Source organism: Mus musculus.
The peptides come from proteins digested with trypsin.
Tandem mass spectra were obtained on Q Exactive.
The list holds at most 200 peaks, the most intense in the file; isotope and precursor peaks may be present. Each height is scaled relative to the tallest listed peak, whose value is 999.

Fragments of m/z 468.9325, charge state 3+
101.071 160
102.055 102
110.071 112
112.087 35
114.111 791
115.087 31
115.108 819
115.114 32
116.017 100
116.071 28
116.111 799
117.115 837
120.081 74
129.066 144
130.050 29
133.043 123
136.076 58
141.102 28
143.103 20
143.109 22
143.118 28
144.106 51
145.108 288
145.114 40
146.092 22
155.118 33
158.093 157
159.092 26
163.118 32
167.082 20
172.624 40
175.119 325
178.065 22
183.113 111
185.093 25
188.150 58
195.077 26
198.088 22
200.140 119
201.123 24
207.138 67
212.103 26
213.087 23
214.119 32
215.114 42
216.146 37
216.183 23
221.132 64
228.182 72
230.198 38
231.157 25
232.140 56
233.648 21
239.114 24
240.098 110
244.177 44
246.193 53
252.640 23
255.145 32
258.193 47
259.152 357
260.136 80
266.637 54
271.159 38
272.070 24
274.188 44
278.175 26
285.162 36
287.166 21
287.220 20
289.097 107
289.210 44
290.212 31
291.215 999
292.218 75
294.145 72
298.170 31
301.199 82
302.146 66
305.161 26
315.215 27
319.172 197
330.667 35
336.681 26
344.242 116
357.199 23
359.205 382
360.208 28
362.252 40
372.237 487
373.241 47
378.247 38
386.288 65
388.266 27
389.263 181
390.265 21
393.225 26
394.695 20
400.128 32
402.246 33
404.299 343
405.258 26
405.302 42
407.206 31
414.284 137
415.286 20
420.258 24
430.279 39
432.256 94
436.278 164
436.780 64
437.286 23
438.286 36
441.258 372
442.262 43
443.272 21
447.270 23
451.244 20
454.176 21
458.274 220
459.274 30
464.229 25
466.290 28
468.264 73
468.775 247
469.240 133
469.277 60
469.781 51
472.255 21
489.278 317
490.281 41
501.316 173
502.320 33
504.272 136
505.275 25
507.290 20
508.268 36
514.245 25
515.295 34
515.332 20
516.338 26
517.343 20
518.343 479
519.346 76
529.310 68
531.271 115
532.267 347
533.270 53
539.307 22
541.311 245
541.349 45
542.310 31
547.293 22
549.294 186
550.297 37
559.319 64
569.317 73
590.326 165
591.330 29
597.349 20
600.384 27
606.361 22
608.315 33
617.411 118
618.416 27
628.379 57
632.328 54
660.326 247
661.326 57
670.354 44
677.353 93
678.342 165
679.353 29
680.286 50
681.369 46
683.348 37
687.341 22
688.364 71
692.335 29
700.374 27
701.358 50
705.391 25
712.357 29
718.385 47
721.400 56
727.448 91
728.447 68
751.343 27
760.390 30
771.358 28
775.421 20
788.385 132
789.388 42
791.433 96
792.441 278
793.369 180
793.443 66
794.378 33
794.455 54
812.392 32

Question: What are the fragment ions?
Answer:
y1 +K[iTRAQ4plex] 291.215
y2 +I 404.299
y3 +N 518.343
y4 +V 617.411
b1 +[iTRAQ4plex]-N 259.152
b2 +I 372.237
b3 +C[Carbamidomethyl] 532.267
b4 +Q 660.326
b5 +Q 788.385
y1-NH3 274.188
y2-H2O 386.288
y3-NH3 501.316
y4-NH3 600.384
b5-NH3 771.358
a1 231.157
a2 344.242
a3 504.272
a4 632.328
a5 760.390
imm. Q 101.071
imm. C(cam) 133.043
intact tag 145.108
tag reporter 114.111
tag reporter 115.108
tag reporter 115.114
tag reporter 116.111
tag reporter 117.115
y1 M+1 292.218
b2 M+1 373.241
y2 M+1 405.302
y3-NH3 M+1 502.320
a3 M+1 505.275
y3 M+1 519.346
b3 M+1 533.270
y4 M+1 618.416
b4 M+1 661.326
b5 M+1 789.388

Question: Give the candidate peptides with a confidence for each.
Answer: [iTRAQ4plex]-NIC[Carbamidomethyl]QQVNIK[iTRAQ4plex] - very high, 99%

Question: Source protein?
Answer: Eukaryotic translation initiation factor 3 subunit A (Eif3a, P23116), residues 76 to 84.

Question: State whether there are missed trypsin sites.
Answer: Zero missed sites.

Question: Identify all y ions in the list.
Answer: y1, y2, y3 and y4.

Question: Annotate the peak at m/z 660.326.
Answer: The ion at m/z 660.326 is b4, corresponding to the first 4 residues (NICQ), charge 1+.